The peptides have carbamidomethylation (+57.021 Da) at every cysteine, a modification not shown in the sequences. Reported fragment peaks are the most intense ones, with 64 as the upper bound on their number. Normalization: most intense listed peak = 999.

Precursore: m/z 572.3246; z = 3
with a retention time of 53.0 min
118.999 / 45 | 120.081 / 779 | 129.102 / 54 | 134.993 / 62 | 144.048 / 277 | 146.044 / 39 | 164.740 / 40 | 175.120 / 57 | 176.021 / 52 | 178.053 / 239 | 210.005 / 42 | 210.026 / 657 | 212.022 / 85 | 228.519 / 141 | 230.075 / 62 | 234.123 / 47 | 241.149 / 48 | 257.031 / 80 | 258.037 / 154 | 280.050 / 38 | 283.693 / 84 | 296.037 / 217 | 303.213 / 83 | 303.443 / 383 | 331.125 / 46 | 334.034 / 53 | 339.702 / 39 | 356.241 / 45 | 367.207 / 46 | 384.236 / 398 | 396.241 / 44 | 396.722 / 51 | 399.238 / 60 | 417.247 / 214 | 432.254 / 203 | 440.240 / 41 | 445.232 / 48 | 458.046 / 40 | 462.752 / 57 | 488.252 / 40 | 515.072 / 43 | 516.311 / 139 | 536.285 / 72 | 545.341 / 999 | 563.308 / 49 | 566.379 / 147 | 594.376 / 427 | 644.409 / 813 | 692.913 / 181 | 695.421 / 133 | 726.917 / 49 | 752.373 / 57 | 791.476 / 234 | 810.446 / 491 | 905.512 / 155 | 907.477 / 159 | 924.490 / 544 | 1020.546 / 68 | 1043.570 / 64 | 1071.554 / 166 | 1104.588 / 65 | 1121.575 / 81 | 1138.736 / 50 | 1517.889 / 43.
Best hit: QRVPITDNFVIERK (0.95)
Chemical formula: C76H127N23O22; Precursor error: -0.4 ppm; Share of listed intensity explained: 61%; From protein: Large ribosomal subunit protein uL30 (Dvir\GJ17944, B4M9C2); Location: 168-181; Organism: Drosophila virilis
Ions assigned:
y4 545.34
y5 644.41
immonium F 120.08
b8 924.49
b7 810.45
b5 594.38
b3 384.24
y6 791.48
y3 432.25
b9 1071.55
y7 905.51
a5 566.38
b6 695.42
y2 303.21
b9(2+) 536.29
y8 1020.55
a9 1043.57
internal-DN 230.08
internal-IER 399.24
b8(2+) 462.75
y1-18 129.10
b7-18(2+) 396.72
b4(2+) 241.15
b3-17 367.21
internal-TDN 331.13
a3 356.24
y6(2+) 396.24
b6-17(2+) 339.70

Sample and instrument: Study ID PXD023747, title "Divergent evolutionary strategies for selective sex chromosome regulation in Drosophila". The sample was sourced from Drosophila virilis. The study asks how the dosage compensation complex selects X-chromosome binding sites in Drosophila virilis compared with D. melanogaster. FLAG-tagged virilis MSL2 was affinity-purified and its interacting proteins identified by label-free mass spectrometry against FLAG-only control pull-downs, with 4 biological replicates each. The digest was prepared with trypsin. Setup: Q Exactive HF, HCD.